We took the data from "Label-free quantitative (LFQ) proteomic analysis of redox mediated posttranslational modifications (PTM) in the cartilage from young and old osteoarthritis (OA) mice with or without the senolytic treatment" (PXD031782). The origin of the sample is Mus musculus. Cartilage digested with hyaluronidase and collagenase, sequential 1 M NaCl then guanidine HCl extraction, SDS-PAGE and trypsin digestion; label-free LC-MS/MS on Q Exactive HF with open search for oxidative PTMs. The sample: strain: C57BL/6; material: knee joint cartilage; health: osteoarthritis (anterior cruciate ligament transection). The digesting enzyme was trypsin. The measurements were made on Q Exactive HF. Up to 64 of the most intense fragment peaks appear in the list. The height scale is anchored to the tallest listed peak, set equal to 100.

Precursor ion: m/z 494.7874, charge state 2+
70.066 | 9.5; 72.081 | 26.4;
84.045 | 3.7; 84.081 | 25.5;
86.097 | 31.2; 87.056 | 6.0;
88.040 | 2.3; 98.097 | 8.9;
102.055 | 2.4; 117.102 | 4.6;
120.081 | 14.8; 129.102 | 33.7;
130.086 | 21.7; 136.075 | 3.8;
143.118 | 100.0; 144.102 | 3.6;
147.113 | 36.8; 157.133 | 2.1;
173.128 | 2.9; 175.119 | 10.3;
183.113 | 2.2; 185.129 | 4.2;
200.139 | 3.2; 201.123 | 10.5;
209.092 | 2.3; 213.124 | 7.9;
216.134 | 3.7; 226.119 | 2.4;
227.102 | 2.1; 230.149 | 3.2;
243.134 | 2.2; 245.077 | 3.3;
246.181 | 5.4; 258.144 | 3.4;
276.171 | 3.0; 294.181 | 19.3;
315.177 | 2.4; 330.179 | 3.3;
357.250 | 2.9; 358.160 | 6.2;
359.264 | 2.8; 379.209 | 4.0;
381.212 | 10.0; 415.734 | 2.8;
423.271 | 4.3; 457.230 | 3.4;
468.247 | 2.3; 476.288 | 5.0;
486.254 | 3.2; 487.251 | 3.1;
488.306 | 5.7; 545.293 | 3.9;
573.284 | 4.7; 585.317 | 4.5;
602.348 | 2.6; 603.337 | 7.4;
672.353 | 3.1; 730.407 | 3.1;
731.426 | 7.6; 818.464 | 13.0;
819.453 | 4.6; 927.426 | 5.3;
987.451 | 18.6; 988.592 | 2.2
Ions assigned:
* 72.081 = imm V
* 84.045 = imm E-H2O
* 84.081 = imm K-NH3
* 86.097 = imm L/I
* 88.040 = imm D
* 102.055 = imm E
* 129.102 = y1-H2O
* 130.086 = y1-NH3
* 143.118 = a1
* 147.113 = y1
* 216.134 = int SK
* 230.149 = a2
* 243.134 = int EL
* 245.077 = int DE
* 246.181 = y2
* 258.144 = b2
* 358.160 = int DEL
* 359.264 = y3
* 457.230 = int DELV
* 486.254 = int KDEL
* 488.306 = y4
* 585.317 = y5-H2O
* 603.337 = y5
* 731.426 = y6
* 818.464 = y7
Interpretation: (cam)-LSKDELVK
Match confidence: 90%
Modified residues: carbamidomethylation on the N-terminus | Chemical formula: C43H77N11O15 | Calculated mass: 987.5601 Da | Share of listed intensity explained: 63% | Measured neutral mass: 987.560 Da